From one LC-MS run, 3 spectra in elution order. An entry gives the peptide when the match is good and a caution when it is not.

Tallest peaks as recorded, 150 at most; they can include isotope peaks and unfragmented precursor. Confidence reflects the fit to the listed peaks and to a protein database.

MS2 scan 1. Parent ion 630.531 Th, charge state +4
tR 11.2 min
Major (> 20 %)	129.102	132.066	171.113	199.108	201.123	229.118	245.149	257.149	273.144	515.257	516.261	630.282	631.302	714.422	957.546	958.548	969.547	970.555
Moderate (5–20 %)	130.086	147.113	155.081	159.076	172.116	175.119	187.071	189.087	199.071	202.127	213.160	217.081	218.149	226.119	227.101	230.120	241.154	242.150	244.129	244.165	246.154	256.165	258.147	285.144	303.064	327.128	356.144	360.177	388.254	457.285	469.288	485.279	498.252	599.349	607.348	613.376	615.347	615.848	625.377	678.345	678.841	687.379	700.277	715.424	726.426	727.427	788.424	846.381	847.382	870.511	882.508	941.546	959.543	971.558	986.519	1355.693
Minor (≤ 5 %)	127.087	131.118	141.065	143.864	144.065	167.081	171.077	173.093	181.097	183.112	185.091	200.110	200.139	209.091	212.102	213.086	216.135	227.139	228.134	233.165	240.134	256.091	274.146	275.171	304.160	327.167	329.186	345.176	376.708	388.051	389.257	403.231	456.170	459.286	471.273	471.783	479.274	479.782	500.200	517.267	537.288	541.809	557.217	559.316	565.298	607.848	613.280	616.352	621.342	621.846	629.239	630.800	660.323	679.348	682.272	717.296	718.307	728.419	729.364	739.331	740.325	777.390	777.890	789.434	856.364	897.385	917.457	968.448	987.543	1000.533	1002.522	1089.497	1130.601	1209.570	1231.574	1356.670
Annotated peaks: nothing assigned
Candidate: no peptide assigned

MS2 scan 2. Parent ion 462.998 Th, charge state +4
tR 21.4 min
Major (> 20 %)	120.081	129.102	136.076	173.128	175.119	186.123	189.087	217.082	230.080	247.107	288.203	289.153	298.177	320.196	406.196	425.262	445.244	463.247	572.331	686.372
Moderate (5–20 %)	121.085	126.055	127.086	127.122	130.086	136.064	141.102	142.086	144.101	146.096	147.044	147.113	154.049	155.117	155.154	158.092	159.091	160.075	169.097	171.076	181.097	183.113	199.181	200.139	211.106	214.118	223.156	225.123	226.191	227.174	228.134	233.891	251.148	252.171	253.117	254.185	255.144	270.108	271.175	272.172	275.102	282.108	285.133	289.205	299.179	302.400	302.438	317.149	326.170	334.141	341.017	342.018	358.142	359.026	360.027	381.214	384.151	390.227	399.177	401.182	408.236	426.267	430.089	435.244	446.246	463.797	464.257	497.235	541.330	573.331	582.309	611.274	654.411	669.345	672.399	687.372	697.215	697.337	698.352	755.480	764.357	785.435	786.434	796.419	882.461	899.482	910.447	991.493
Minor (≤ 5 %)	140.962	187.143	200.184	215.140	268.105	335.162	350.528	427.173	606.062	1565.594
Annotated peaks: nothing assigned
Candidate: unknown

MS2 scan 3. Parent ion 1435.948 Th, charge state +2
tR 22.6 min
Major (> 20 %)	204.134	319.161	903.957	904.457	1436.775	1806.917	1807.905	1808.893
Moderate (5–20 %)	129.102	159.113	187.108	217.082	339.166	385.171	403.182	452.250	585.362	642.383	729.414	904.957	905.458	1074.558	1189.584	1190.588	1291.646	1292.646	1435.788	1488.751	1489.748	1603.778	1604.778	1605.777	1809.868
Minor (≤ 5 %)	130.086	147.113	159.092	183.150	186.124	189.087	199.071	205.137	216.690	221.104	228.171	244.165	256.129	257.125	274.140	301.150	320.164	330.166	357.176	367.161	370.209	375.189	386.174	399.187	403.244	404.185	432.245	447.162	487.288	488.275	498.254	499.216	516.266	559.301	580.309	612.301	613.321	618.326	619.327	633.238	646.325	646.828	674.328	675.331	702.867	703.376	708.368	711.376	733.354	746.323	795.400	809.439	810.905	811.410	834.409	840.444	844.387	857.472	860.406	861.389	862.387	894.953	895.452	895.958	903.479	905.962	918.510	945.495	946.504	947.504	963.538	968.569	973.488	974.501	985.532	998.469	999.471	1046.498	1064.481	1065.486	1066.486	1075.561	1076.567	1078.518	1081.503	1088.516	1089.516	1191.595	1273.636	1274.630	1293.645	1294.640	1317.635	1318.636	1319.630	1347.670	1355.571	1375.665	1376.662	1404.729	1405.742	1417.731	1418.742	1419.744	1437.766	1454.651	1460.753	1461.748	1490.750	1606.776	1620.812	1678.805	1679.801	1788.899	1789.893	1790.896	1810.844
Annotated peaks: nothing assigned
Candidate: none found

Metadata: This one is from Mus musculus. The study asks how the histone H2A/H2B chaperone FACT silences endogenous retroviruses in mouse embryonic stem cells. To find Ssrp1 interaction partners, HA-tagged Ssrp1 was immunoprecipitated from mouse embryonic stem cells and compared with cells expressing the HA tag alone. Sample details: strain: E14 embryonic stem cells; material: cells; treatment: control: 3HA tag only (empty pCAG-3HA); extract: anti-HA immunoprecipitation. The peptides come from proteins digested with trypsin. Fragmentation was carried out by HCD, with Q Exactive as the instrument.